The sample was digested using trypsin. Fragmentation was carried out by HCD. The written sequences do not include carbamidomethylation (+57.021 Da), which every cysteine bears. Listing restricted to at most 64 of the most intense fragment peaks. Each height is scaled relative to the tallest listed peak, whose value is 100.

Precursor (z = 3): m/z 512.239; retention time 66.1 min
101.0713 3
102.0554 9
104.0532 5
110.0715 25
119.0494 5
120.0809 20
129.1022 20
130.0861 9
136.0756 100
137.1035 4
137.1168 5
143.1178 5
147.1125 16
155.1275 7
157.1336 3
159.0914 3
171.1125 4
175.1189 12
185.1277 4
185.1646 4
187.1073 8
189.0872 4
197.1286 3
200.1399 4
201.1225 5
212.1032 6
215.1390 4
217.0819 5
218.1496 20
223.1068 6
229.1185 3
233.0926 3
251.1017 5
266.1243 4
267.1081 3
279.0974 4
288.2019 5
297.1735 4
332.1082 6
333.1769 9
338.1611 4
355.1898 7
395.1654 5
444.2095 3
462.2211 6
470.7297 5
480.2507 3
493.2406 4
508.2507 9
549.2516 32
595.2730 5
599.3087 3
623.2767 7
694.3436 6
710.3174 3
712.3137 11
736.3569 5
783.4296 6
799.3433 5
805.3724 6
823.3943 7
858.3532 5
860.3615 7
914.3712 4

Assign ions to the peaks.
102.0554 [imm. E]; 110.0715 [imm. H]; 129.1022 [y_1-H2O+]; 130.0861 [y_1-NH3+]; 136.0756 [imm. Y]; 143.1178 [a_2+]; 147.1125 [y_1+]; 171.1125 [b_2+]; 189.0872 [internal-SE-CO]; 200.1399 [y_2-H2O+]; 201.1225 [y_2-NH3+]; 217.0819 [internal-SE]; 218.1496 [y_2+]; 223.1068 [internal-SY-CO]; 229.1185 [internal-LD]; 233.0926 [internal-SY-H2O]; 251.1017 [internal-SY]; 266.1243 [y_5-H2O++]; 267.1081 [internal-HQ(deam)]; 332.1082 [internal-SED]; 333.1769 [y_3+]; 395.1654 [internal-GAHQ(deam)]; 444.2095 [y_4-H2O+]; 462.2211 [y_4+]; 508.2507 [b_5+]; 549.2516 [y_5+]; 712.3137 [y_6+]; 736.3569 [b_7+]; 799.3433 [y_7+]; 823.3943 [b_8+]; 914.3712 [y_8+]

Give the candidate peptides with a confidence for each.
LGAHQ(deam)LDSYSEDAK
Probability: 99%